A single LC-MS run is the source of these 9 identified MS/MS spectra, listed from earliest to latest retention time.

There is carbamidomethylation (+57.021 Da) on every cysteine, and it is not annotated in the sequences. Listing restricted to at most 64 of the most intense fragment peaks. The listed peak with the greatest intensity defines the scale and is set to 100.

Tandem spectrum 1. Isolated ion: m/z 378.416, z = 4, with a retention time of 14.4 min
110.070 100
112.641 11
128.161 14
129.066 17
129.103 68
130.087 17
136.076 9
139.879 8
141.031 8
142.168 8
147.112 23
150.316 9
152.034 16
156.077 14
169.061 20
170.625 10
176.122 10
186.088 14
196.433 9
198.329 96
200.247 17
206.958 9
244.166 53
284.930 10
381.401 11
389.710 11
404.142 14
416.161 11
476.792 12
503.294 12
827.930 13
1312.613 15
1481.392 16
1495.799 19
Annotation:
mz,ion
147.112,y1+
244.166,y2+
186.088,b2+
129.103,y1-H2O+
130.087,y1-NH3+
169.061,b2-NH3+
110.070,immonium H
Suggested sequence: GQPCRPCNCHPK - 90%
Chemical formula: C59H95N23O18S3
Calculated monoisotopic mass: 1509.6388 Da
Protein: Laminin subunit alpha-1 (A0A5K4FDV5)
Residues: 1042-1053

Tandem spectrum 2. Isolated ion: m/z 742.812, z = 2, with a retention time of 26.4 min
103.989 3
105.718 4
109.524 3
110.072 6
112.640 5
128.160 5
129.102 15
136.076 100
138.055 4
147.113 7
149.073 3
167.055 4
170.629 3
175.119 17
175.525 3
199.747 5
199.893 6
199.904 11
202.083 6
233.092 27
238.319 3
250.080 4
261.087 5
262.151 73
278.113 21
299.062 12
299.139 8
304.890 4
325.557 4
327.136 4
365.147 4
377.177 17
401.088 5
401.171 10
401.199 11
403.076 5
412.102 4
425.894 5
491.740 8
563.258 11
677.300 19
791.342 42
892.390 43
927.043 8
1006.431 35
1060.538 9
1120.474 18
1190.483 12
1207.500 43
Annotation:
mz,ion
175.119,y1+
262.151,y2+
377.177,y3+
563.258,y4+
677.300,y5+
791.342,y6+
892.390,y7+
1006.431,y8+
1120.474,y9+
1207.500,y10+
278.113,b2+
365.147,b3+
1190.483,y10-NH3+
261.087,b2-NH3+
202.083,internal NS
136.076,immonium Y
Suggested sequence: YNSNNTNNWDSR - 99%
Chemical formula: C60H85N21O24
Calculated monoisotopic mass: 1483.6076 Da
Protein: SHSP domain-containing protein (A0A3Q0KMU8)
Residues: 41-52

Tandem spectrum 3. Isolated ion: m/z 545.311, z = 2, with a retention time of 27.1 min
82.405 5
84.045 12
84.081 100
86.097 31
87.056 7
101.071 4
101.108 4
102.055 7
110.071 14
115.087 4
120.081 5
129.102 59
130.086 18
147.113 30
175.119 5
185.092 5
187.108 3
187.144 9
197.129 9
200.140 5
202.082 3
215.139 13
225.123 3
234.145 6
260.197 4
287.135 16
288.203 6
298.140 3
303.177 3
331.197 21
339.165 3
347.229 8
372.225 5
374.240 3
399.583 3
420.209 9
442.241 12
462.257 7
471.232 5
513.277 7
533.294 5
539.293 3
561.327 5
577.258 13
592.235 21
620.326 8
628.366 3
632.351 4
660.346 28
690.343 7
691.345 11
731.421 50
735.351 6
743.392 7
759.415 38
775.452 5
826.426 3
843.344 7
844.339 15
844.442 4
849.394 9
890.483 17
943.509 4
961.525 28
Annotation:
mz,ion
147.113,y1+
347.229,y3+
462.257,y4+
561.327,y5+
775.452,y7+
890.483,y8+
961.525,y9+
200.140,b2+
628.366,b6+
743.392,b7+
844.442,b8+
943.509,b9+
129.102,y1-H2O+
130.086,y1-NH3+
298.140,b3-NH3+
826.426,b8-H2O+
101.108,a1+
84.081,immonium K-NH3
86.097,immonium L/I
Suggested sequence: KADTLVDTVK - 99%
Chemical formula: C47H84N12O17
Calculated monoisotopic mass: 1088.6077 Da
Protein: Laminin subunit alpha-1 (A0A5K4FDV5)
Residues: 2093-2102
Likely co-fragmented peptide: RVEGAFVPSK (2+, m/z 545.31): y2+ 234.145, y3+ 331.197, b4+ 442.241, b5+ 513.277, b6+ 660.346, b7+ 759.415

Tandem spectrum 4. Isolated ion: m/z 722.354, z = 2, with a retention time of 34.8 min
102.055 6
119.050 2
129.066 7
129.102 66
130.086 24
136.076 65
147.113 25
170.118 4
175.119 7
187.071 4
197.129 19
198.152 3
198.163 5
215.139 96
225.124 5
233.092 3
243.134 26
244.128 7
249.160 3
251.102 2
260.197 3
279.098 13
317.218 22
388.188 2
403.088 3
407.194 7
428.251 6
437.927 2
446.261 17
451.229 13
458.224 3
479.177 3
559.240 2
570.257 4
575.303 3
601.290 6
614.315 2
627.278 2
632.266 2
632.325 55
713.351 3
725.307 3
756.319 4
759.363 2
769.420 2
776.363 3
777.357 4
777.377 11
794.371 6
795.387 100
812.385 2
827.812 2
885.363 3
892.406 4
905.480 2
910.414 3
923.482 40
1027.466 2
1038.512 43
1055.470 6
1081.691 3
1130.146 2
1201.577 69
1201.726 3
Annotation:
mz,ion
147.113,y1+
260.197,y2+
317.218,y3+
446.261,y4+
575.303,y5+
632.325,y6+
795.387,y7+
923.482,y8+
1038.512,y9+
1201.577,y10+
601.290,y10++
243.134,b2+
812.385,b6+
129.102,y1-H2O+
130.086,y1-NH3+
428.251,y4-H2O+
614.315,y6-H2O+
777.377,y7-H2O+
905.480,y8-H2O+
225.124,b2-H2O+
388.188,b3-H2O+
794.371,b6-H2O+
102.055,a1+
215.139,a2+
713.351,precursor-H2O++
187.071,internal GE
244.128,internal DK
251.102,internal YD-CO
279.098,internal YD
407.194,internal YDK
479.177,internal YGEE
570.257,internal YDKY
136.076,immonium Y
Suggested sequence: EIYDKYGEEGLK - 99%
Chemical formula: C65H98N14O23
Calculated monoisotopic mass: 1442.6929 Da
Protein: DnaJ homolog subfamily B member 13 (G4VQD2)
Residues: 62-73

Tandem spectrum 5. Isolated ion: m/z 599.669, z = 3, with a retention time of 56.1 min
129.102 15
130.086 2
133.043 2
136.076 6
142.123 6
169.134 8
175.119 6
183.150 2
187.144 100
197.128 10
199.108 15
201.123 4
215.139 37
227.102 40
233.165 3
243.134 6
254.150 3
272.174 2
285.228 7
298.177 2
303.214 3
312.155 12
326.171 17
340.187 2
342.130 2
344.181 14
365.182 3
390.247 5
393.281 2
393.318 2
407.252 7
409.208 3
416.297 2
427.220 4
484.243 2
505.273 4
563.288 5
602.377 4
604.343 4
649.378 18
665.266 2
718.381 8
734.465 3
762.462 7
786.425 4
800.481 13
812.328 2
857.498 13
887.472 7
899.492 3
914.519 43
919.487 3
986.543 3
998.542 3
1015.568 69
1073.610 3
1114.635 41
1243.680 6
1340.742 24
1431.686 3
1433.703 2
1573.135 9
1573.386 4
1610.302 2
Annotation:
mz,ion
303.214,y2+
416.297,y3+
602.377,y4+
800.481,y6+
857.498,y7+
914.519,y8+
1015.568,y9+
1114.635,y10+
1243.680,y11+
1340.742,y12+
215.139,b2+
344.181,b3+
129.102,y1-H2O+
130.086,y1-NH3+
998.542,y9-NH3+
197.128,b2-H2O+
326.171,b3-H2O+
187.144,a2+
199.108,internal PT
201.123,internal VT
227.102,internal PE
243.134,internal IE
340.187,internal ELP
427.220,internal PEVT
484.243,internal PEVTG
Suggested sequence: TIELPEVTGGPTWIRK - 99%
Chemical formula: C82H133N21O24
Calculated monoisotopic mass: 1795.9832 Da

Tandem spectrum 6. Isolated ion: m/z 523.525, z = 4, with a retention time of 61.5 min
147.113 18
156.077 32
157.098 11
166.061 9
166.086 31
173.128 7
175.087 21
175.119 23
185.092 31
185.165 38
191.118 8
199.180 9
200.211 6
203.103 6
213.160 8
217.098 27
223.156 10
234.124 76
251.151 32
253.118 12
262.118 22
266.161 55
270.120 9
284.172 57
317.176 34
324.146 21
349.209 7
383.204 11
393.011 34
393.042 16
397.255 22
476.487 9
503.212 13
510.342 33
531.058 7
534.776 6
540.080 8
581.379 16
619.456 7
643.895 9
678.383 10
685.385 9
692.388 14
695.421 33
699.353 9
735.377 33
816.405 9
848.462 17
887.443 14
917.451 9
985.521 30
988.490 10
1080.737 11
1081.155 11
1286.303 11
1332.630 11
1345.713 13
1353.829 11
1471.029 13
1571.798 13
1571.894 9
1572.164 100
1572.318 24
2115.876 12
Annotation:
mz,ion
147.113,y1+
284.172,y2+
397.255,y3+
510.342,y4+
581.379,y5+
695.421,y6+
262.118,b2+
266.161,y2-H2O+
234.124,a2+
Suggested sequence: NFTTSWRDGLAFNALIHK - 90%
Chemical formula: C96H143N27O26
Calculated monoisotopic mass: 2090.0698 Da
Protein: Spectrin beta chain (A0A3Q0KNV9)
Residues: 196-213

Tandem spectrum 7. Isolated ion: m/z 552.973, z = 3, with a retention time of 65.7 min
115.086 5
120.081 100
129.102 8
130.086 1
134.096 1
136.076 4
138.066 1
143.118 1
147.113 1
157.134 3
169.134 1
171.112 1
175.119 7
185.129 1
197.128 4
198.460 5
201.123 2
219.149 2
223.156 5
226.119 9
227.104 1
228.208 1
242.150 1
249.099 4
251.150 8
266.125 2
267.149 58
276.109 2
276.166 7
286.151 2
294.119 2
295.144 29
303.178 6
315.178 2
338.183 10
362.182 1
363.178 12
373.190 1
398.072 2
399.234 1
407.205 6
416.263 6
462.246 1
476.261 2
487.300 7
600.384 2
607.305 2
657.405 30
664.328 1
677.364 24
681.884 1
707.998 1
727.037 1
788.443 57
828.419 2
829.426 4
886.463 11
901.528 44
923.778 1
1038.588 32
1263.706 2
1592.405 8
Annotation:
mz,ion
175.119,y1+
303.178,y3+
416.263,y4+
487.300,y5+
600.384,y6+
657.405,y7+
788.443,y8+
901.528,y9+
1038.588,y10+
1263.706,y12+
681.884,y13++
295.144,b2+
286.151,y3-NH3+
399.234,y4-NH3+
267.149,a2+
143.118,internal GL-CO
157.134,internal LA-CO
169.134,internal VP-CO
171.112,internal GL
185.129,internal LA
197.128,internal VP
223.156,internal HL-CO
226.119,internal PQ
242.150,internal GLA
251.150,internal HL
266.125,internal QH
363.178,internal PQH
373.190,internal MGLA
462.246,internal VPQH
476.261,internal PQHL
607.305,internal PQHLM
664.328,internal PQHLMG
120.081,immonium F
Suggested sequence: FFVPQHLMGLAIGAR - 99%
Chemical formula: C78H121N21O17S
Calculated monoisotopic mass: 1655.8970 Da
Protein: Fragile X related 2, frx2 (A0A3Q0KCP9)
Residues: 289-303

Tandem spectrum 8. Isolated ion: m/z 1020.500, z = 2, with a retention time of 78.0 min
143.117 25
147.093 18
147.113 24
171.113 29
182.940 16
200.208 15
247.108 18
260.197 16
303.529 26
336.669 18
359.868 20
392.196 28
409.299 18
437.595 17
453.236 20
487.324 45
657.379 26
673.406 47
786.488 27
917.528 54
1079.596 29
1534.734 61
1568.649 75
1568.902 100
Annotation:
mz,ion
147.113,y1+
260.197,y2+
487.324,y4+
673.406,y5+
786.488,y6+
917.528,y7+
1534.734,y13+
171.113,b2+
143.117,a2+
Suggested sequence: AVYTAGEDGCVMLWNLLK - 90%
Chemical formula: C91H142N22O27S2
Calculated monoisotopic mass: 2038.9856 Da
Protein: Striatin, putative (A0A3Q0KRZ7)
Residues: 551-568

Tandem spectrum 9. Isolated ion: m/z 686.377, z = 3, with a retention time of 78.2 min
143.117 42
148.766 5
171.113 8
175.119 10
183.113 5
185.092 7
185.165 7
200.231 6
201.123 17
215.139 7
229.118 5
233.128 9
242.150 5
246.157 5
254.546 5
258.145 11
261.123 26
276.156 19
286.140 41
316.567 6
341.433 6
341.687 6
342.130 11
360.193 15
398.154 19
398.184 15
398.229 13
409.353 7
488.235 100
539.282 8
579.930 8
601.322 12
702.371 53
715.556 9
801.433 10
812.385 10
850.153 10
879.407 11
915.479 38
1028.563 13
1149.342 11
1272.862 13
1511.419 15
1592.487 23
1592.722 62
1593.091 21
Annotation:
mz,ion
276.156,y2+
488.235,y4+
601.322,y5+
702.371,y6+
801.433,y7+
915.479,y8+
1028.563,y9+
171.113,b2+
286.140,b3+
539.282,b6-H2O+
143.117,a2+
258.145,a3+
183.113,internal VT-H2O
201.123,internal VT
215.139,internal IT
229.118,internal ID
233.128,internal PY-CO
261.123,internal PY
342.130,internal PDE
360.193,internal PYV
Suggested sequence: GIDITGLPYVINVTLPDEK - 99%
Chemical formula: C94H153N21O30
Calculated monoisotopic mass: 2056.1092 Da
Protein: ATP-dependent RNA helicase (A0A3Q0KRM8)
Residues: 582-600

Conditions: This one is from Schistosoma mansoni. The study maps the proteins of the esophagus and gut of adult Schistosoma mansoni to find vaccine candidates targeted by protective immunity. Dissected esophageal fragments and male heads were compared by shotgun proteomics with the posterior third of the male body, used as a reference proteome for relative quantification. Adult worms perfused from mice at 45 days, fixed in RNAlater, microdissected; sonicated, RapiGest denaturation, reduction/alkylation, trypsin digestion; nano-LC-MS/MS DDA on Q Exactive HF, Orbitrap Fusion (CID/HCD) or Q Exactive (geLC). Recorded for this sample: material: esophageal fragment; time: adult, 45 days after mouse infection. Enzyme: trypsin.